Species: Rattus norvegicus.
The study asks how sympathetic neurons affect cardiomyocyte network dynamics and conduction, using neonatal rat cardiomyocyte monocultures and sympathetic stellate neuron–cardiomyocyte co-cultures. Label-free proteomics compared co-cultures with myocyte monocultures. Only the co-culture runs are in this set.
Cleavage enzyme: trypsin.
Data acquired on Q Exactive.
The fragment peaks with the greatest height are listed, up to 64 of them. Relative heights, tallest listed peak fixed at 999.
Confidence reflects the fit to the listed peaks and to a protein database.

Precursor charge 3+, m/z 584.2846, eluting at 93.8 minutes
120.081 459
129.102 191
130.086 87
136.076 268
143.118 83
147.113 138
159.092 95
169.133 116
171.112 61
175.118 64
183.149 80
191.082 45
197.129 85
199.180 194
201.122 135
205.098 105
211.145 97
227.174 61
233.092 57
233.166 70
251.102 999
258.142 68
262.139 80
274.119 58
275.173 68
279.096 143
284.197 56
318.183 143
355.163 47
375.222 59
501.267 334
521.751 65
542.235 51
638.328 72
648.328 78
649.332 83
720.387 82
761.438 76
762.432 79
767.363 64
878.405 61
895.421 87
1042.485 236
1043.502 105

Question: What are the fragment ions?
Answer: [(147.113, "y1"), (275.173, "y2"), (501.267, "y4"), (638.328, "y5"), (767.363, "y6"), (895.421, "y7"), (1042.485, "y8"), (521.751, "y8++"), (279.096, "b2"), (129.102, "y1-H2O"), (130.086, "y1-NH3"), (258.142, "y2-NH3"), (878.405, "y7-NH3"), (251.102, "a2"), (143.118, "int. GL-CO"), (171.112, "int. GL"), (199.180, "int. LI-CO"), (205.098, "int. FG"), (227.174, "int. LI"), (284.197, "int. GLI"), (318.183, "int. FGL"), (355.163, "int. PEQ"), (542.235, "int. FQEH"), (120.081, "imm(F)"), (136.076, "imm(Y)")]

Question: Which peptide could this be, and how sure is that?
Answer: DYFGLIFQEHPEQK (0.99)